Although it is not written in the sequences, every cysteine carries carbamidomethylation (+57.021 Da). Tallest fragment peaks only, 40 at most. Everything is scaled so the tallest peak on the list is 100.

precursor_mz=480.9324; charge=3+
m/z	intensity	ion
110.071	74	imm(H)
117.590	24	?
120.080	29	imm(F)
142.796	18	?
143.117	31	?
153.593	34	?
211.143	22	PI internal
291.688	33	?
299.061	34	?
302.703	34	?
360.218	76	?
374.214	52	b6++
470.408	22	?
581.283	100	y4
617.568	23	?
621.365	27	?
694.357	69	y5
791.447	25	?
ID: DRKPIHLFCVR
ID confidence: uncertain, 60%
Neutral mass: 1439.775 Da

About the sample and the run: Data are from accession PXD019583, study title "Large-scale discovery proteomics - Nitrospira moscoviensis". organism=Nitrospira moscoviensis. The sample: run type: fraction series; strain: M-1; genome: NZ_CP011801.1; material: cells; medium: NOB mineral salts medium with nitrite; setting: membrane bioreactor, steady state; extract: soluble protein fraction, high pH reversed-phase fractionated; fraction: high pH fraction 7. Digestion enzyme: trypsin. Mass spectrometer: Q Exactive.